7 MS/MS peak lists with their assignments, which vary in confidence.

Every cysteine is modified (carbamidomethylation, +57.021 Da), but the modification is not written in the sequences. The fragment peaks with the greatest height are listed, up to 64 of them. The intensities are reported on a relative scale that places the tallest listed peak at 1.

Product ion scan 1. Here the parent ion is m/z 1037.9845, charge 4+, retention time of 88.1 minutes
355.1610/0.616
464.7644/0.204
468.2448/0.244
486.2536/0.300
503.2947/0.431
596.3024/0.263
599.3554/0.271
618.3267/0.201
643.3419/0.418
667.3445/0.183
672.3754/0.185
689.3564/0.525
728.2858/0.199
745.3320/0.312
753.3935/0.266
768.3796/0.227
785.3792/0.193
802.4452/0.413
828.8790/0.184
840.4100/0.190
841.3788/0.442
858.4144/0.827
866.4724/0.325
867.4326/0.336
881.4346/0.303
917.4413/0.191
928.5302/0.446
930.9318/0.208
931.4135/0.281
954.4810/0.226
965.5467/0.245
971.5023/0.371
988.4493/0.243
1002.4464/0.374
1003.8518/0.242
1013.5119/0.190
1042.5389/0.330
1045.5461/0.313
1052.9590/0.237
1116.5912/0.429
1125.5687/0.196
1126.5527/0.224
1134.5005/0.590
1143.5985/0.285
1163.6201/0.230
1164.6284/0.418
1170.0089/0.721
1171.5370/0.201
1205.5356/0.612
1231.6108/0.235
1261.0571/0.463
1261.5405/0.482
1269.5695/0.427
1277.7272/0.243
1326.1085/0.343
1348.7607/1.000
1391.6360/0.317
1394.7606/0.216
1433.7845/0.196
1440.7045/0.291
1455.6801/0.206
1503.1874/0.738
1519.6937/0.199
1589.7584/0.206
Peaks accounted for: {"int PEQ": 355.1610, "int PEQL": 468.2448, "y8-NH3^2": 486.2536, "y4": 503.2947, "int PEQLQ": 596.3024, "y5": 618.3267, "int PEQLQA": 667.3445, "y6": 689.3564, "b7": 745.3320, "y7": 802.4452, "y14^2": 828.8790, "b8-H2O": 840.4100, "b8-NH3": 841.3788, "b8": 858.4144, "y16^2": 930.9318, "b9-NH3": 954.4810, "b9": 971.5023, "y17^2": 988.4493, "y26^3": 1002.4464, "b10": 1042.5389, "y9": 1045.5461, "y18^2": 1052.9590, "y10": 1116.5912, "b11-H2O": 1125.5687, "b11-NH3": 1126.5527, "y19^2": 1134.5005, "b11": 1143.5985, "y20^2": 1170.0089, "y21^2": 1205.5356, "y11": 1231.6108, "y22-NH3^2": 1261.0571, "y22^2": 1269.5695, "y23^2": 1326.1085, "y12": 1391.6360, "y26^2": 1503.1874, "y13": 1519.6937}
Best match: ACLQNSAIIATPEQLQAAYEDGFHQCDAGWLADQTVR at M+1
Confidence in the match: 90%
PTMs: only the fixed ones; Molecular formula: C178H271N51O60S2; Explained intensity: 62%; Source protein: Aggrecan core protein (ACAN, P16112); Taxon: Homo sapiens

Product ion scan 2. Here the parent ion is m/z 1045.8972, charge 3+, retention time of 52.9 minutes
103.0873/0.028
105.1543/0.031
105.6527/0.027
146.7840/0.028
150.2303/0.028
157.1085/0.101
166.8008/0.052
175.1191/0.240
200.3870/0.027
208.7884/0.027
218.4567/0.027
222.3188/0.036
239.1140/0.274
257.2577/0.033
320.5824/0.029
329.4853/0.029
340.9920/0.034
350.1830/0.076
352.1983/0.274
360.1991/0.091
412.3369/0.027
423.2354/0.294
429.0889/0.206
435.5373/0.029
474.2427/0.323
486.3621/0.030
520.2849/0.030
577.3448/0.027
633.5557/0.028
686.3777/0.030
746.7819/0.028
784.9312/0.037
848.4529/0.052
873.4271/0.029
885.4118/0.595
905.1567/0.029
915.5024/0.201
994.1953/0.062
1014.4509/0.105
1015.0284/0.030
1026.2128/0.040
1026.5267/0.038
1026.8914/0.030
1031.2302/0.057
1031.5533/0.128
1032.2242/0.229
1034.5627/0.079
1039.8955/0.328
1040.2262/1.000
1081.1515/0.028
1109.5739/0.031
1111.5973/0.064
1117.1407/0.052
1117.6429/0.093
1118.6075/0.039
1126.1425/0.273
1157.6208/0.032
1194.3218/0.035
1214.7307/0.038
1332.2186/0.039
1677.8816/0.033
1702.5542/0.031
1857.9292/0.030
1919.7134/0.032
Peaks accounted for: {"y1-H2O": 157.1085, "y1": 175.1191, "b2": 239.1140, "b3": 352.1983, "y4": 360.1991, "b4": 423.2354, "y5": 474.2427, "b5": 520.2849, "b8": 885.4118, "y9": 915.5024, "b9": 1014.4509, "y10-H2O": 1026.5267, "precursor-H2O^3": 1039.8955, "precursor-NH3^3": 1040.2262, "y20-H2O^2": 1117.1407, "y20-H2O^2 M+1": 1117.6429, "y20^2": 1126.1425, "y11": 1157.6208}
Best match: THLAPYSDELRQRLAARLEALKENGGAR
Confidence in the match: 90%
PTMs: none; Molecular formula: C134H223N45O42; Explained intensity: 67%; Source protein: Apolipoprotein A-I (APOA1, P02647); Taxon: Homo sapiens

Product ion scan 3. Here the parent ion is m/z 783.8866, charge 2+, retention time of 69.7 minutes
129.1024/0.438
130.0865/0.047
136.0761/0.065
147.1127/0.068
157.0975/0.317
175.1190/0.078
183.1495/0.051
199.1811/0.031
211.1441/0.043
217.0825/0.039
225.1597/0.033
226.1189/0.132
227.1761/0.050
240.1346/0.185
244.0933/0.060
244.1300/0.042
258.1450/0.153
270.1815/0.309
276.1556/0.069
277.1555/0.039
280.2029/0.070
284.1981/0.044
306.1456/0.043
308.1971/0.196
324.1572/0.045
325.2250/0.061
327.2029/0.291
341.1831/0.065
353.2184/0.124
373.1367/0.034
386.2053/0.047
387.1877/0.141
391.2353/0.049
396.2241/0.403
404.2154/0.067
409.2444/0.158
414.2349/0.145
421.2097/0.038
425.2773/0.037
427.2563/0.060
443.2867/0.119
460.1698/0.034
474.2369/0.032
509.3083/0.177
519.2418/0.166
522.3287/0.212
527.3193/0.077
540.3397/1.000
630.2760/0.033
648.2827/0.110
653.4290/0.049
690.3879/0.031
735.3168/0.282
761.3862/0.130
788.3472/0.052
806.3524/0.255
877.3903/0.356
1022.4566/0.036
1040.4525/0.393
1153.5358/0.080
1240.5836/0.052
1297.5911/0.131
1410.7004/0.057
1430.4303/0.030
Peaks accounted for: {"a1": 129.1024, "y1-NH3": 130.0865, "Y immonium": 136.0761, "y1": 147.1127, "b1": 157.0975, "int SE": 217.0825, "int DQ": 244.0933, "y2-H2O": 258.1450, "b2": 270.1815, "y2": 276.1556, "int LY": 277.1555, "int YAA": 306.1456, "b3": 327.2029, "int EDQ": 373.1367, "y3-H2O": 386.2053, "y3-NH3": 387.1877, "b4-H2O": 396.2241, "y3": 404.2154, "b4": 414.2349, "int GSLY": 421.2097, "int SEDQ": 460.1698, "b5-H2O": 509.3083, "y4": 519.2418, "b5": 527.3193, "y5-H2O": 630.2760, "y5": 648.2827, "b6": 690.3879, "y6": 735.3168, "y7-H2O": 788.3472, "y7": 806.3524, "y8": 877.3903, "y9": 1040.4525, "y10": 1153.5358, "y12": 1297.5911}
Best match: [Carbamyl]-ILGSLYAASEDQEK
Confidence in the match: 99%
PTMs: carbamylation on the N-terminus; Molecular formula: C67H107N17O26; Explained intensity: 60%; Source protein: RNA polymerase-associated protein CTR9 homolog (CTR9, Q6PD62); Taxon: Homo sapiens

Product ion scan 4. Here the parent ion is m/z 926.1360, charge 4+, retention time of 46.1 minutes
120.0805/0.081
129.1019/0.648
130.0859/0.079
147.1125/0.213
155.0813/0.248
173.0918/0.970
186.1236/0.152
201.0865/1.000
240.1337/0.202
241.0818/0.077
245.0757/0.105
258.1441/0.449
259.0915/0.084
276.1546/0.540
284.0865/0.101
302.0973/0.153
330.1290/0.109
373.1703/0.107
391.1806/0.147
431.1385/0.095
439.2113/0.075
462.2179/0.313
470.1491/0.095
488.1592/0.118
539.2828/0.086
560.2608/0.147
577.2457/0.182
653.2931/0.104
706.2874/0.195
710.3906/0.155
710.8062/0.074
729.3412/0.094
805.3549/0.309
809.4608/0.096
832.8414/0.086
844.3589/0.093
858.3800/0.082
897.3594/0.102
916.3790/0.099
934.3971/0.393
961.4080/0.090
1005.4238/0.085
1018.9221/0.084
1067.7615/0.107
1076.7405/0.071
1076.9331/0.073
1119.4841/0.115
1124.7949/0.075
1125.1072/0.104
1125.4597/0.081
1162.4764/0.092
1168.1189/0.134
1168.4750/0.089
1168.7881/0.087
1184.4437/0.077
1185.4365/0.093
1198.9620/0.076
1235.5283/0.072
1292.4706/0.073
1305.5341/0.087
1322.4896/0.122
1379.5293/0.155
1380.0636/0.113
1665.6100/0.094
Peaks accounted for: {"F immonium": 120.0805, "y1-H2O": 129.1019, "y1-NH3": 130.0859, "y1": 147.1125, "a2": 173.0918, "int GK": 186.1236, "b2": 201.0865, "int EE-H2O": 241.0818, "int DE": 245.0757, "y2-H2O": 258.1441, "int EE": 259.0915, "y2": 276.1546, "int EGD-H2O": 284.0865, "int EGD": 302.0973, "b3": 330.1290, "y3-H2O": 373.1703, "y3": 391.1806, "int EEGD": 431.1385, "y4": 462.2179, "y10^2": 560.2608, "y5": 577.2457, "y12^2": 653.2931, "y6": 706.2874, "y13^2": 710.8062, "y7": 805.3549, "y15^2": 832.8414, "y16^2": 897.3594, "y8-H2O": 916.3790, "y8": 934.3971, "y17^2": 961.4080, "y26^3": 1005.4238, "y18^2": 1018.9221, "b19^2": 1076.9331, "y30^3": 1124.7949, "b21^2": 1198.9620}
Best match: AEEGDADEKLFEESDDKEDEDADGKEVEDADEK
Confidence in the match: 99%
PTMs: none; Molecular formula: C149H225N37O73; Explained intensity: 71%; Source protein: 17S U2 SnRNP complex component HTATSF1 (HTATSF1, O43719); Taxon: Homo sapiens

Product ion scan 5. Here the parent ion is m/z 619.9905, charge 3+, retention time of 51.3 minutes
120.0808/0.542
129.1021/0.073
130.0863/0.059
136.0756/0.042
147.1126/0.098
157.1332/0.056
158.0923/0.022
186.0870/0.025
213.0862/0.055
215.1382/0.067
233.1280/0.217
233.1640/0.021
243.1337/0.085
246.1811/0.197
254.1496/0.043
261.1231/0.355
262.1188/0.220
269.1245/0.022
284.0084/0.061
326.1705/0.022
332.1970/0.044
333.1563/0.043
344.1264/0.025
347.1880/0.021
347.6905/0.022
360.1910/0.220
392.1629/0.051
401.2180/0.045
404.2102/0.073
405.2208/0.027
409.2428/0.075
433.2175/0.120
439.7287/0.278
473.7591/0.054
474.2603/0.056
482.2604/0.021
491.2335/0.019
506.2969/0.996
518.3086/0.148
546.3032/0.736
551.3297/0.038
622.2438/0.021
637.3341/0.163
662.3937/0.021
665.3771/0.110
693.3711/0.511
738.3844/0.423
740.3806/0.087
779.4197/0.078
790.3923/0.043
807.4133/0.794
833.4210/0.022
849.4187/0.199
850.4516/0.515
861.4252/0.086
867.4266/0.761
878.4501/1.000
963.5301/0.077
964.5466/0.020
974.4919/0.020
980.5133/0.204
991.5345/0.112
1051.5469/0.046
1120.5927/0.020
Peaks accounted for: {"F immonium": 120.0808, "y1-H2O": 129.1021, "y1-NH3": 130.0863, "Y immonium": 136.0756, "y1": 147.1126, "int NA-CO": 158.0923, "int NA": 186.0870, "int IE-CO": 215.1382, "int PY-CO": 233.1280, "int IE": 243.1337, "y2": 246.1811, "int PY": 261.1231, "int FN": 262.1188, "b2-NH3": 269.1245, "int FNA": 333.1563, "b5^2": 347.1880, "int PYV": 360.1910, "int MPY": 392.1629, "b6^2": 404.2102, "a3": 405.2208, "y3": 409.2428, "b3": 433.2175, "b7^2": 439.7287, "int MPYV": 491.2335, "y4": 506.2969, "a4": 518.3086, "b4": 546.3032, "y5": 637.3341, "a5": 665.3771, "b5": 693.3711, "y6": 738.3844, "a6": 779.4197, "b6-NH3": 790.3923, "b6": 807.4133, "y7-H2O": 849.4187, "a7": 850.4516, "b7-NH3": 861.4252, "y7": 867.4266, "b7": 878.4501, "y8": 980.5133, "b8": 991.5345, "y9": 1051.5469}
Best match: REFLFNAIETMPYVK
Confidence in the match: 99%
PTMs: none; Molecular formula: C87H132N20O23S; Explained intensity: 92%; Source protein: Ribonucleoside-diphosphate reductase subunit M2 B (RRM2B, Q7LG56); Taxon: Homo sapiens

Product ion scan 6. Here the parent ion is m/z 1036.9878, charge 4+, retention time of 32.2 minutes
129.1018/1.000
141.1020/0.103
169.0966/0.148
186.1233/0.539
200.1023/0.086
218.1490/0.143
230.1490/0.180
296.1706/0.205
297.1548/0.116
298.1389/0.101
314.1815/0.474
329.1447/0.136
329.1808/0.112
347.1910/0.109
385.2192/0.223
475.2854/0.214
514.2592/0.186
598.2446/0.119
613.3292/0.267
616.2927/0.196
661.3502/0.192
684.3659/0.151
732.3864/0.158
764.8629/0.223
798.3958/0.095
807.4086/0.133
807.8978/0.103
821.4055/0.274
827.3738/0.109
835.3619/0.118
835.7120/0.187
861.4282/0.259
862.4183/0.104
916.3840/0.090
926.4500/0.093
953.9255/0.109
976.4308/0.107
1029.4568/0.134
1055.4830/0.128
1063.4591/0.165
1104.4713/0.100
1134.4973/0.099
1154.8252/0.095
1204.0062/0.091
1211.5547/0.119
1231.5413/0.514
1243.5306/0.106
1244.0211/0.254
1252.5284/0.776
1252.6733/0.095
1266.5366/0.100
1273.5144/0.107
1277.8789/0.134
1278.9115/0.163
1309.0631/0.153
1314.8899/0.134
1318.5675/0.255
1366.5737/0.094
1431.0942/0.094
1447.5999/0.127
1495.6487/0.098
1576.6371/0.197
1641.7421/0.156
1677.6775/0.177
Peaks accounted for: {"y1-H2O": 129.1018, "b2-NH3": 169.0966, "b2": 186.1233, "y2": 218.1490, "b3-H2O": 296.1706, "b3-NH3": 297.1548, "int PAE": 298.1389, "b3": 314.1815, "int QAE": 329.1447, "y3-H2O": 329.1808, "y3": 347.1910, "b4": 385.2192, "y4": 475.2854, "b5": 514.2592, "int PAENGE": 598.2446, "b6": 613.3292, "y12^2": 616.2927, "y6": 661.3502, "b7": 684.3659, "y7": 732.3864, "b14^2": 764.8629, "b15^2": 821.4055, "y8": 861.4282}
Best match: GKQAEVANQETKEDLPAENGETKTEESPASDEAGEKEAK
Confidence in the match: 90%
PTMs: none; Molecular formula: C169H274N48O73; Explained intensity: 47%; Source protein: Non-histone chromosomal protein HMG-14 (HMGN1, P05114); Taxon: Homo sapiens

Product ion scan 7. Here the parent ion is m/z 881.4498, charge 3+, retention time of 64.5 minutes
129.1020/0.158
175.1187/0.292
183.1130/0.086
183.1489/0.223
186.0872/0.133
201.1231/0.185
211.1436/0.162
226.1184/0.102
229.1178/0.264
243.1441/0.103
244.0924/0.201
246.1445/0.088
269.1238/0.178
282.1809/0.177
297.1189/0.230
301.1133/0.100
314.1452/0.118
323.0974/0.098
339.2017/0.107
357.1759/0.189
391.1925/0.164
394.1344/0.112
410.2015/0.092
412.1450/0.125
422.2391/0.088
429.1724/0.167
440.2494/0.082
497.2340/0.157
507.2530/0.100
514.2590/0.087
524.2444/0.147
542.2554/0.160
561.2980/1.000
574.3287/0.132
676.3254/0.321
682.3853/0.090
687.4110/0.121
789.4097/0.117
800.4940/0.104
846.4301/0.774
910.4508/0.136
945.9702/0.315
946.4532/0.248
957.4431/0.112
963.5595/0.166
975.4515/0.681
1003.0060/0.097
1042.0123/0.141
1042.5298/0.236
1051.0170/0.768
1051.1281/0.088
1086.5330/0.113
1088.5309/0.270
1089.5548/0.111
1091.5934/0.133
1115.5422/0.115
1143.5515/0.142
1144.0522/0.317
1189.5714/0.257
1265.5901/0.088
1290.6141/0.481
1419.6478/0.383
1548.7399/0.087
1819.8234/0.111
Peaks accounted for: {"y1": 175.1187, "int GGA": 186.0872, "a2": 201.1231, "int GAP": 226.1184, "b2": 229.1178, "int APL": 282.1809, "int DQG": 301.1133, "int QGGA": 314.1452, "int GAPL": 339.2017, "b3": 357.1759, "y3": 391.1925, "int PLAGT": 440.2494, "a6": 514.2590, "b6-H2O": 524.2444, "b6": 542.2554, "y5": 561.2980, "y6": 676.3254, "y7": 789.4097, "y8": 846.4301, "y17^2": 910.4508, "y18^2": 945.9702, "y20-NH3^2": 1042.5298}
Best match: LDQGGAPLAGTN[Deamidated]KETTIQGLDGLSER
Confidence in the match: 55%
Other candidates: LDQGGAPLAGTNKETTIQ[Deamidated]GLDGLSER (confidence 35%)
Localization is not certain.
Source protein: Fructose-bisphosphate aldolase B (ALDOB, P05062); Taxon: Homo sapiens

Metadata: Taxonomy: Homo sapiens. Proteins were subjected to digestion with trypsin. Fragmentation = HCD.